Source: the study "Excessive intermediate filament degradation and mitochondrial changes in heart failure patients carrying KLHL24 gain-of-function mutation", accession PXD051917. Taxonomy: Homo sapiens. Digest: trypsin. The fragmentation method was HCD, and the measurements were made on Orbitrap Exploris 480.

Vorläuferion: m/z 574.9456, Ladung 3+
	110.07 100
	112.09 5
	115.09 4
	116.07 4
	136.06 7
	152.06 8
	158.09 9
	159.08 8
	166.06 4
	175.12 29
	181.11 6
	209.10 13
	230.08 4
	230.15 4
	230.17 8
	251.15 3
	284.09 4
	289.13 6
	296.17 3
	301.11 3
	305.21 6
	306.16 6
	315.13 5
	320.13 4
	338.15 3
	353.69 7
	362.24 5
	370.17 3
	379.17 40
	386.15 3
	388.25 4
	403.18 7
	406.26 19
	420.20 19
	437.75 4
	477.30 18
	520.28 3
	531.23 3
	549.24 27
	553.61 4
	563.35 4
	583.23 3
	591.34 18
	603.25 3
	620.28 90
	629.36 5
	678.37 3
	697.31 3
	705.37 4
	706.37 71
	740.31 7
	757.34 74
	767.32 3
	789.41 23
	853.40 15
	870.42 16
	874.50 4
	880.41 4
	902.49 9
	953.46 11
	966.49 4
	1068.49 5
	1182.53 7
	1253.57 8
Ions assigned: 110.07: immonium H | 112.09: immonium R-NH3 | 158.09: y_1-NH3 | 175.12: y_1 | 181.11: int HA-CO | 209.10: int HA | 230.08: int ND | 251.15: int IH | 289.13: y_2-NH3 | 301.11: int AND | 305.21: whole tag | 306.16: y_2 | 315.13: int AEN | 320.13: int HAE-H2O | 338.15: int HAE | 370.17: y_6-H2O 2+ | 379.17: y_6 2+ | 403.18: y_3-NH3 | 406.26: b_1 | 420.20: y_3 | 477.30: b_2 | 531.23: y_4-H2O | 549.24: y_4 | 553.61: precursor-CH4SO 3+ | 563.35: a_3 | 591.34: b_3 | 603.25: y_5-NH3 | 620.28: y_5 | 678.37: a_4 | 706.37: b_4 | 740.31: y_6-NH3 | 757.34: y_6 | 789.41: b_5-CH4SO | 853.40: b_5 | 870.42: y_7 | 902.49: b_6-CH4SO | 953.46: y_8-CH4SO | 966.49: b_6 | 1068.49: y_9-CH4SO | 1182.53: y_10-CH4SO | 1253.57: y_11-CH4SO
Peptide matches:
  (tmtpro)-TANDM(ox)IHAENMR, probability 99%
Modified residues: a TMTpro tag on the N-terminus and oxidation on M5
Formula: C63[13C]7H116N20[15N]2O24S2
Mass error: -0.0 ppm
Backbone bonds with an ion: 11 of 11
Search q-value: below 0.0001
Protein: Moesin (MSN, P26038)
Taxon: Homo sapiens
Observed mass: 1721.815 Da
Residues whose order the peaks leave open: none